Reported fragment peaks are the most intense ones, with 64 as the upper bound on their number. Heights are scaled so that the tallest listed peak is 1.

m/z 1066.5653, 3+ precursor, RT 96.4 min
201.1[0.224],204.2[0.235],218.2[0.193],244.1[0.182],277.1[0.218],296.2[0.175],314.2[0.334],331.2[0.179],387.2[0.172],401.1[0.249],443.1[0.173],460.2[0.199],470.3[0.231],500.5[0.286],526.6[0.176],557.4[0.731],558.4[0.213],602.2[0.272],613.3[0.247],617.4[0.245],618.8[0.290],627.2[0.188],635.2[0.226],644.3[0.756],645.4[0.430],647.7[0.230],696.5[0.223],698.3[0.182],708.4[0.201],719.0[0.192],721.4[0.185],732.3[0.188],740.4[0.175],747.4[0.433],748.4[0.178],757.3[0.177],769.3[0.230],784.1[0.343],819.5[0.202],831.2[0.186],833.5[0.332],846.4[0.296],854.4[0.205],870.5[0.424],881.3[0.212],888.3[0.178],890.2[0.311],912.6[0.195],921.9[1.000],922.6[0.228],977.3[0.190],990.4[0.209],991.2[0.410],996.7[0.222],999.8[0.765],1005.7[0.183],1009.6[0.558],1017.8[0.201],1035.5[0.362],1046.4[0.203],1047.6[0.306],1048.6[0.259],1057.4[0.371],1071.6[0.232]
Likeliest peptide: VFLPSHSLDAVSPTDVLLC(cam)FELLSPELAK (almost certain, 99%)
PTMs: carbamidomethylation on C19 | Calculated monoisotopic mass: 3196.6730 Da | Mass error: +0.3 ppm | Bonds covered: 12 of 28 | Precursor neutral mass: 3196.674 Da | Order not fixed by the main ion series: V1-D9, A10-D15, L18-F20, A28-K29
Matched peaks:
218.2,y2
331.2,y3
460.2,y4
557.4,y5
644.3,y6
757.3,y7
870.5,y8
999.8,y9
500.5,y9²⁺
996.7,b9
784.1,b15²⁺
833.5,b16²⁺
890.2,b17²⁺
740.4,y7-NH3 or a7
558.4,y5 M+1

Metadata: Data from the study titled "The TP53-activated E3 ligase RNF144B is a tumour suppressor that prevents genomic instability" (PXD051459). Species of origin: Mus musculus. The study asks which proteins the TP53 target E3 ubiquitin ligase RNF144B controls during suppression of transformation. Oncogene-expressing (E1A and HRas G12V) mouse embryonic fibroblasts carrying a control shRNA against Renilla luciferase or an shRNA against Rnf144b were compared by label-free steady-state proteomics in three biological replicates each. Conditions of this sample: material: oncogene-expressing (E1A, HRas G12V) mouse embryonic fibroblasts; genotype: Rnf144b knockdown (shRNA); medium: DMEM with 10% FBS. The digestion used trypsin. Note that the data were acquired on Orbitrap Eclipse with HCD fragmentation. Fragment tolerance: 0.5 m/z.